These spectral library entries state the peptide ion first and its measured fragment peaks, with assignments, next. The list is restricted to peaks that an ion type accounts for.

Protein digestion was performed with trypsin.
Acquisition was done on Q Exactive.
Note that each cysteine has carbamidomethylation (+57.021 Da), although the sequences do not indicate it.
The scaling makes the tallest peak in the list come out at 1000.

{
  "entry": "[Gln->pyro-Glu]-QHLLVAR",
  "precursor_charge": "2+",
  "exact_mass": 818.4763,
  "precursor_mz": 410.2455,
  "moz": [72.081, 86.097, 101.071, 110.071, 158.092, 175.118, 199.180, 221.102, 227.175, 249.097, 334.185, 345.223, 362.181, 458.306, 571.389],
  "ab": [29, 165, 11, 29, 15, 63, 22, 259, 24, 699, 68, 304, 311, 967, 1000],
  "ann": ["V immonium", "L/I immonium", "Q immonium", "H immonium", "y1-NH3", "y1", "internal LL-CO", "a2", "internal LL", "b2", "a3", "y3", "b3", "y4", "y5"]
}
Probability: 0.95

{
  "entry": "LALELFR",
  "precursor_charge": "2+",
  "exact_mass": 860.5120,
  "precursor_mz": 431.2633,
  "moz": [86.097, 120.081, 157.133, 175.118, 185.128, 215.138, 243.133, 305.159, 322.186, 435.270, 564.313, 677.395, 748.433],
  "ab": [125, 10, 91, 31, 78, 23, 35, 31, 34, 211, 372, 1000, 812],
  "ann": ["L/I immonium", "F immonium", "a2", "y1", "b2", "internal LE-CO", "internal LE", "y2-NH3", "y2", "y3", "y4", "y5", "y6"]
}
Probability: 0.99

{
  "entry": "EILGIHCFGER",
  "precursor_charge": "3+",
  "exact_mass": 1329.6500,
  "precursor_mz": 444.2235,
  "moz": [110.071, 120.081, 175.119, 215.139, 298.096, 308.171, 361.181, 403.173, 459.715, 488.226, 508.250, 544.768, 668.280, 805.339],
  "ab": [59, 49, 30, 94, 34, 37, 47, 747, 58, 532, 236, 309, 1000, 708],
  "ann": ["H immonium", "F immonium", "y1", "a2", "internal HC", "internal GIH", "y3", "y6++", "y7++", "y8++", "y4", "y9++", "y5", "y6"]
}
Probability: 0.99

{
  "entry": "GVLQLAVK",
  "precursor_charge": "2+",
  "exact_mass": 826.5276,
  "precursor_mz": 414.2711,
  "moz": [72.081, 86.097, 129.102, 130.086, 147.113, 157.097, 185.129, 214.155, 242.150, 246.181, 270.180, 284.197, 313.187, 317.218, 327.712, 336.224, 355.233, 412.254, 426.270, 430.302, 541.335, 558.361, 671.444],
  "ab": [38, 86, 271, 19, 50, 84, 12, 12, 141, 67, 19, 20, 58, 113, 11, 41, 96, 56, 120, 284, 254, 313, 1000],
  "ann": ["V immonium", "L/I immonium", "a2", "y1-NH3", "y1", "b2", "internal LA", "internal LQ-CO", "internal LQ", "y2", "b3", "internal LAV", "internal QLA", "y3", "y6-NH3++", "y6++", "internal LQL", "internal QLAV", "internal LQLA", "y4", "y5-NH3", "y5", "y6"]
}
Probability: 0.99